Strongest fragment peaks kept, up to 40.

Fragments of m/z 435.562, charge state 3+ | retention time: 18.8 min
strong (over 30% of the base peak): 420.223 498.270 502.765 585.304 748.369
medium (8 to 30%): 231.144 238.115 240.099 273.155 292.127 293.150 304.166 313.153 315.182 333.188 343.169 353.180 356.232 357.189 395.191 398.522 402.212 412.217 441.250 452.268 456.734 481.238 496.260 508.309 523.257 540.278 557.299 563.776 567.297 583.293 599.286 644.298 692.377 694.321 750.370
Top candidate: NSVKQYSGKFF (prob. 99%)
PTMs: none; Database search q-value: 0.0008; From protein: Heterogeneous nuclear ribonucleoprotein K (Hnrnpk, P61979); Location: 453-463; Protein's organism: Mus musculus; Neutral mass: 1303.664 Da
Ion assignments:
  273.16 a3
  292.13 internal-QY
  293.15 y5++
  313.15 y2
  356.23 internal-VKQ
  395.19 b7-H2O++
  412.22 b4-NH3
  420.22 internal-KQY
  441.25 y3
  481.24 y4-NH3
  498.27 y4
  502.77 y8++
  540.28 b5-NH3
  557.30 b5
  567.30 y5-H2O
  585.30 y5
  748.37 y6

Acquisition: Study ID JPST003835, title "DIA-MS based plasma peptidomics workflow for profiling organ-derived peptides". The sample was sourced from Mus musculus. Sample details: material: pancreas; extract: endogenous peptide extract. These are peptides measured without any protease digest. The data come from timsTOF HT.